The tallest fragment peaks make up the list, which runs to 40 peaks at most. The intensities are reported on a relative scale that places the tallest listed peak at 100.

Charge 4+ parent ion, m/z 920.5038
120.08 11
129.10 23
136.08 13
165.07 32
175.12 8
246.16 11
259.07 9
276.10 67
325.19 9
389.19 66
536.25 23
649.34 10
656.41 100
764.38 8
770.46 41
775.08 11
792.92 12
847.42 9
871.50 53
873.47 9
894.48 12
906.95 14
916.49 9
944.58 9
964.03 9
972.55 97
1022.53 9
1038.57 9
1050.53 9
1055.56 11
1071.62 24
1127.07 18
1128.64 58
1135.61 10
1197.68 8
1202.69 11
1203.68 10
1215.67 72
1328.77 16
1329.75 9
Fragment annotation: 175.12 [y1], 246.16 [y2], 656.41 [y6], 770.46 [y7], 871.50 [y8], 972.55 [y9], 1071.62 [y10], 1128.64 [y11], 1215.67 [y12], 1328.77 [y13], 276.10 [b2], 389.19 [b3], 536.25 [b4], 649.34 [b5], 259.07 [b2-17], 325.19 [b3-64], 120.08 [imm(F)], 136.08 [imm(Y)]
Leading candidate: M(ox)QLFLDTANVEEIKKAYALGVISGVTTNPSLIAR
Assignment confidence: 0.90
Mods: oxidation on M1
Calculated mass: 3677.9702 Da
Precursor error: +4.3 ppm
Matched intensity: 72%
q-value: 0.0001

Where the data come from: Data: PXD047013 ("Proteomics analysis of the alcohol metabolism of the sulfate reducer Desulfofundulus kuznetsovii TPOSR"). Species sampled: Desulfofundulus sp. TPOSR. Conditions of this sample: strain: TPOSR (DSM 110707); genome: GCF_011393055.1; material: cells; treatment: lactate (20 mM) as electron donor; time: mid-exponential phase. Digestion was done with trypsin. Instrument and fragmentation method: Orbitrap Exploris 480, HCD.